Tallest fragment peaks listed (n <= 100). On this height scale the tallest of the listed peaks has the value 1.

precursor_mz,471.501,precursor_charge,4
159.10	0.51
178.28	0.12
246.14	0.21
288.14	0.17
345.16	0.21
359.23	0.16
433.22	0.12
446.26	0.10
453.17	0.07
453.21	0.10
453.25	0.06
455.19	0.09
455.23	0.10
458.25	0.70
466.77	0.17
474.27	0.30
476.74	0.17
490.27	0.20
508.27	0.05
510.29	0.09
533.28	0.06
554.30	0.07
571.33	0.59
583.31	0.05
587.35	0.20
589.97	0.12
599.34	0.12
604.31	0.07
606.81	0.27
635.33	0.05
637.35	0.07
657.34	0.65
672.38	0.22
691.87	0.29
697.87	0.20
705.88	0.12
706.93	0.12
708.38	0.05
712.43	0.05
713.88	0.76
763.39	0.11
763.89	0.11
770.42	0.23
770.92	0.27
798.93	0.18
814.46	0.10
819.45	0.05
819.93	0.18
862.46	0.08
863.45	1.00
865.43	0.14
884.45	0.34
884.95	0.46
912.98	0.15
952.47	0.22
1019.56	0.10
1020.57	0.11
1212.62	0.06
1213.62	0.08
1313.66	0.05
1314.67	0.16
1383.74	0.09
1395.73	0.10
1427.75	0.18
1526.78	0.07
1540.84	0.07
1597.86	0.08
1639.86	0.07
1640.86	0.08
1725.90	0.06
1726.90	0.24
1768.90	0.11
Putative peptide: VEIMHTHSLFTLLGER
P(correct): 0.99
Molecular formula: C84H135N23O24S
Explained intensity: 78%
Backbone bonds with an ion: 13 of 15
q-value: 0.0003
Protein match: Neurobeachin (Nbea, Q9EPN1)
Organism: Mus musculus
Stretches of unproven order: H5-H7
Fragment matches: 159.10 (z1) | 246.14 (c2) | 288.14 (z2) | 345.16 (z3) | 359.23 (c3) | 433.22 (c7++) | 458.25 (z4) | 466.77 (z8++) | 474.27 (y4) | 476.74 (c8++) | 490.27 (c4) | 510.29 (z9++) | 533.28 (c9++) | 571.33 (z5) | 587.35 (y5) | 589.97 (z15+++) | 606.81 (c10++) | 657.34 (c11++) | 672.38 (z6) | 697.87 (z12++) | 713.88 (c12++) | 763.39 (z13++) | 763.89 (z13++ isotope) | 770.42 (c13++) | 770.92 (c13++ isotope) | 798.93 (c14++) | 819.45 (z7) | 819.93 (z14++) | 863.45 (c15++) | 865.43 (c7) | 884.45 (z15++) | 884.95 (z15++ isotope) | 952.47 (c8) | 1019.56 (z9) | 1020.57 (z9+H) | 1212.62 (c10) | 1213.62 (c10 isotope) | 1313.66 (c11) | 1395.73 (z12+H) | 1526.78 (z13+H) | 1639.86 (z14+H) | 1640.86 (z14+H isotope) | 1725.90 (c15) | 1768.90 (z15+H)

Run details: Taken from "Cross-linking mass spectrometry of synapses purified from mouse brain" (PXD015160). Species of origin: Mus musculus. The sample: material: hippocampal synaptosomes; treatment: DSSO cross-linking. The digestion used trypsin. MS/MS on LTQ Orbitrap, fragmentation by ETD.